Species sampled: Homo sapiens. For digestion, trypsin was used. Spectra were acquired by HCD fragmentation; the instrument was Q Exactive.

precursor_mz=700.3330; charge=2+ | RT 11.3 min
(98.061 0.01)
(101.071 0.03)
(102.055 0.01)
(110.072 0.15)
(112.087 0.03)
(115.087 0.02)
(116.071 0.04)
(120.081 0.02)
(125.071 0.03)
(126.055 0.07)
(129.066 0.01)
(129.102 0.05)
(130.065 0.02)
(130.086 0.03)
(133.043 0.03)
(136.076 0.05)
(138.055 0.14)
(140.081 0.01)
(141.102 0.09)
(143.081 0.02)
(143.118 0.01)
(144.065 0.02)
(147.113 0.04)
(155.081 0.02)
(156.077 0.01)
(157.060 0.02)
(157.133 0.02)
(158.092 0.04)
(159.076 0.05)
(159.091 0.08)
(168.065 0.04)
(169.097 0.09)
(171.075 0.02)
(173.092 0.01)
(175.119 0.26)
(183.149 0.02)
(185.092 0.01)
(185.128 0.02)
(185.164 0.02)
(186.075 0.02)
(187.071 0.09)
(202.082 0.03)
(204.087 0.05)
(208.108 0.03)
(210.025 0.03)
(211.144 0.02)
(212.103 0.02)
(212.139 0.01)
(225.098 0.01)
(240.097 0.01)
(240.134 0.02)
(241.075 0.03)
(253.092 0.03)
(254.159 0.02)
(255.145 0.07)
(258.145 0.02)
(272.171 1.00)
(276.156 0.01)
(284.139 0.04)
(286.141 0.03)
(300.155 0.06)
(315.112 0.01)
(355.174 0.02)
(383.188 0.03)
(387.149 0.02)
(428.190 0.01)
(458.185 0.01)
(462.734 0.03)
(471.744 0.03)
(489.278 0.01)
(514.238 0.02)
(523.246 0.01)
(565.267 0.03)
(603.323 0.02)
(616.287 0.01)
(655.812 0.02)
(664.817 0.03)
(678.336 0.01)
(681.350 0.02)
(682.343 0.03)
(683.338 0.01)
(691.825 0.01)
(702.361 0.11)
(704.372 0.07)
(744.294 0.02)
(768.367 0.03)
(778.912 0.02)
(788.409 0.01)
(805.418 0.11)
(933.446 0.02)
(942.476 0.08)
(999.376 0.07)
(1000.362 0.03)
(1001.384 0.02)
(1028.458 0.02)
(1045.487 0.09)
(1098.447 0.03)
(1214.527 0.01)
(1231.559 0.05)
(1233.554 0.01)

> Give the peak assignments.
175.119 → y1+
489.278 → y4+
603.323 → y5+
704.372 → y6+
805.418 → y7+
942.476 → y8+
471.744 → y8++
1045.487 → y9+
523.246 → y9++
1231.559 → y10+
616.287 → y10++
664.817 → y11++
169.097 → b2+
355.174 → b3+
458.185 → b4+
158.092 → y1-NH3+
462.734 → y8-H2O++
1028.458 → y9-NH3+
514.238 → y9-H2O++
1214.527 → y10-NH3+
655.812 → y11-H2O++
141.102 → a2+
691.825 → precursor-NH3++
387.149 → internal PWC
101.071 → imm. Q
110.072 → imm. H
112.087 → imm. R-NH3
159.091 → imm. W

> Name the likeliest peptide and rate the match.
1) APWCHTTNSQVR (confidence 99%)

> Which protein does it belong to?
Plasminogen (PLG, P00747), residues 332 to 343.

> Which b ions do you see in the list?
b2, b3 and b4.

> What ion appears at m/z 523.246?
The ion at m/z 523.246 is y9++, corresponding to the last 9 residues (CHTTNSQVR), charge 2+.